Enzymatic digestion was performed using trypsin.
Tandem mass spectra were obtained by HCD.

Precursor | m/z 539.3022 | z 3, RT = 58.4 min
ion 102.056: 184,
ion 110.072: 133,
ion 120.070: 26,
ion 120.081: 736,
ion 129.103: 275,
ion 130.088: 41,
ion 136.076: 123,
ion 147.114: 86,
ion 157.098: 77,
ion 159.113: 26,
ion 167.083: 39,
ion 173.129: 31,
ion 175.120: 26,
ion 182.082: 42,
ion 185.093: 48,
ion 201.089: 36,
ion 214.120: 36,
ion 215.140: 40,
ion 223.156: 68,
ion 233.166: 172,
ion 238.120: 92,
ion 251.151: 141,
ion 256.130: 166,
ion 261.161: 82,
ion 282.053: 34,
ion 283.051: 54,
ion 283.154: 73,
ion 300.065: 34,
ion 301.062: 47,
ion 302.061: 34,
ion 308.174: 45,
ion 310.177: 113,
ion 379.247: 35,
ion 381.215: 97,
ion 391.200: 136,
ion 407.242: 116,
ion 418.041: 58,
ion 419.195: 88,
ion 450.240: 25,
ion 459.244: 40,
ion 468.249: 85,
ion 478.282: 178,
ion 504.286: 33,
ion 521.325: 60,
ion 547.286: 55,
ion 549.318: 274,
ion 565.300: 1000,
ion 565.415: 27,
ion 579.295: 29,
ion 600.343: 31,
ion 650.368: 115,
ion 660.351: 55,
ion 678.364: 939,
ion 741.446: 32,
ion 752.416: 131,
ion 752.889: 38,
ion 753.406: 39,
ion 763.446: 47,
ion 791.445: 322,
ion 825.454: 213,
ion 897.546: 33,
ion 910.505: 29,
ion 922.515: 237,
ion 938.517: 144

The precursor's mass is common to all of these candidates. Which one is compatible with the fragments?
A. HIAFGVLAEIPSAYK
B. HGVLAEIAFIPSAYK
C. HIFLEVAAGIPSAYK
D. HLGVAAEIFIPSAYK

Best fit: D
A count of matched b and y ions gives 8 for A, 11 for B, 8 for C and 15 for D.

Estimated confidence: very strong
Fragment ions:
m/z 102.056: imm. E
m/z 110.072: imm. H
m/z 120.081: imm. F
m/z 129.103: y1-H2O
m/z 130.088: y1-NH3
m/z 136.076: imm. Y
m/z 147.114: y1
m/z 157.098: int(GV)
m/z 167.083: int(PS-H2O)
m/z 185.093: int(PS)
m/z 201.089: int(AE)
m/z 223.156: a2
m/z 233.166: int(IF-CO)
m/z 238.120: int(PSA-H2O)
m/z 251.151: b2
m/z 256.130: int(PSA)
m/z 261.161: int(IF)
m/z 283.154: y5^2
m/z 308.174: b3
m/z 310.177: y2
m/z 379.247: a4
m/z 381.215: y3
m/z 407.242: b4
m/z 419.195: int(PSAY)
m/z 450.240: y4-H2O
m/z 468.249: y4
m/z 478.282: b5
m/z 521.325: a6
m/z 547.286: y5-H2O
m/z 549.318: b6
m/z 565.300: y5
m/z 650.368: a7
m/z 660.351: b7-H2O
m/z 678.364: b7
m/z 763.446: a8
m/z 791.445: b8
m/z 825.454: y7
m/z 938.517: b9